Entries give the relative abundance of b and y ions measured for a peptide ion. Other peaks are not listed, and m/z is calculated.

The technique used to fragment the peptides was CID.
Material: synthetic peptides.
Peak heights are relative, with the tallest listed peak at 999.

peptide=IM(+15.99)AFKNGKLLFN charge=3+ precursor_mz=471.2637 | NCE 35
```text
640.365 <999> (b11^2+)
576.332 <699> (y10^2+)
649.850 <390> (y11^2+)
566.831 <190> (b10^2+)
261.127 <160> (b2)
1019.571 <140> (b9)
540.814 <90> (y9^2+)
280.129 <80> (y2)
453.747 <80> (b8^2+)
510.289 <80> (b9^2+)
332.164 <70> (b3)
691.414 <70> (y6)
479.232 <60> (b4)
607.327 <60> (b5)
805.457 <60> (y7)
304.167 <30> (b5^2+)
403.232 <30> (y7^2+)
133.061 <20> (y1)
506.297 <10> (y4)
634.392 <10> (y5)
```

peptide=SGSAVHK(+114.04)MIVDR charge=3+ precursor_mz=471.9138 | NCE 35
```text
635.340 <999> (y10^2+)
591.824 <699> (y9^2+)
389.214 <589> (y3)
502.298 <539> (y4)
506.771 <480> (y7^2+)
556.306 <480> (y8^2+)
456.721 <410> (b8^2+)
513.263 <300> (b9^2+)
438.242 <240> (y6^2+)
663.851 <230> (y11^2+)
633.339 <180> (y5)
620.311 <120> (b11^2+)
175.119 <110> (y1)
391.201 <100> (b7^2+)
539.257 <100> (b6)
232.093 <90> (b3)
145.061 <60> (b2)
290.146 <60> (y2)
402.198 <60> (b5)
562.798 <60> (b10^2+)
303.130 <50> (b4)
251.653 <30> (y4^2+)
912.436 <30> (b8)
781.395 <20> (b7)
875.477 <20> (y6)
317.173 <10> (y5^2+)
```

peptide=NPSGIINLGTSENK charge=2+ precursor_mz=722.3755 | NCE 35
```text
975.511 <999> (y9)
862.427 <787> (y8)
665.354 <658> (y13^2+)
635.299 <611> (y6)
1145.616 <564> (y11)
582.325 <282> (b6)
809.452 <259> (b8)
469.241 <235> (b5)
748.384 <235> (y7)
616.828 <223> (y12^2+)
477.230 <188> (y4)
578.278 <153> (y5)
1088.595 <153> (y10)
1232.648 <153> (y12)
696.367 <141> (b7)
967.521 <82> (b10)
1183.595 <71> (b12)
261.156 <59> (y2)
866.473 <59> (b9)
356.156 <47> (b4)
299.135 <35> (b3)
390.198 <35> (y3)
1054.553 <35> (b11)
1297.638 <35> (b13)
212.103 <24> (b2)
```

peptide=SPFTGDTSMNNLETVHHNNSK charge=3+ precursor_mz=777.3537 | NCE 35
```text
949.427 <999> (y17^2+)
999.950 <999> (y18^2+)
1073.484 <460> (y19^2+)
599.290 <330> (y5)
863.402 <270> (y15^2+)
812.878 <170> (y14^2+)
920.916 <140> (y16^2+)
736.349 <130> (y6)
703.842 <110> (y12^2+)
936.465 <100> (y8)
605.257 <70> (b6)
991.937 <70> (b18^2+)
1065.507 <70> (y9)
433.208 <60> (b4)
332.160 <50> (b3)
368.678 <30> (y6^2+)
462.231 <30> (y4)
706.304 <30> (b7)
835.417 <30> (y7)
348.188 <20> (y3)
468.736 <20> (y8^2+)
490.230 <20> (b5)
589.799 <20> (y10^2+)
646.821 <20> (y11^2+)
769.362 <20> (y13^2+)
866.386 <20> (b16^2+)
924.377 <20> (b9)
934.915 <20> (b17^2+)
1048.958 <20> (b19^2+)
1092.474 <20> (b20^2+)
1152.463 <20> (b11)
1406.677 <20> (y12)
533.257 <10> (y9^2+)
```

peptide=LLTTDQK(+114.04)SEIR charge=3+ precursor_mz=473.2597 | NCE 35
```text
596.302 <999> (y9^2+)
429.271 <100> (b4)
437.741 <100> (y6^2+)
227.175 <90> (b2)
495.254 <80> (y7^2+)
504.278 <70> (y4)
417.246 <40> (y3)
545.778 <40> (y8^2+)
652.844 <40> (y10^2+)
288.203 <30> (y2)
328.223 <30> (b3)
373.711 <30> (y5^2+)
457.751 <20> (b7^2+)
544.298 <20> (b5)
175.119 <10> (y1)
565.788 <10> (b9^2+)
746.416 <10> (y5)
```

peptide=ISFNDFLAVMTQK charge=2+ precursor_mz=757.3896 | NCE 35
```text
507.260 <999> (y4)
677.365 <719> (y6)
790.449 <490> (y7)
606.328 <460> (y5)
1007.520 <360> (b9)
657.332 <350> (y11^2+)
937.518 <340> (y8)
376.219 <290> (y3)
1166.587 <230> (y10)
1052.544 <210> (y9)
1138.560 <170> (b10)
577.262 <150> (b5)
837.414 <140> (b7)
1313.656 <140> (y11)
724.330 <120> (b6)
908.451 <120> (b8)
1400.688 <70> (y12)
700.848 <60> (y12^2+)
1367.666 <40> (b12)
275.171 <30> (y2)
462.235 <30> (b4)
1239.608 <20> (b11)
```

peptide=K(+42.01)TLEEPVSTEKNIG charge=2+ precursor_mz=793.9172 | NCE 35
```text
756.401 <999> (b13^2+)
748.384 <529> (y7)
944.505 <529> (y9)
699.859 <519> (b12^2+)
839.451 <320> (b7)
643.330 <290> (b5)
1073.547 <210> (y10)
1315.674 <180> (y12)
514.287 <150> (b4)
1156.573 <140> (b10)
1202.590 <130> (y11)
560.304 <90> (y5)
661.352 <80> (y6)
926.483 <80> (b8)
1284.668 <80> (b11)
431.261 <70> (y4)
272.160 <60> (b2)
385.245 <60> (b3)
658.341 <60> (y12^2+)
1027.531 <50> (b9)
740.383 <40> (b6)
1398.711 <40> (b12)
1416.722 <30> (y13)
847.452 <20> (y8)
303.166 <10> (y3)
578.790 <10> (b10^2+)
```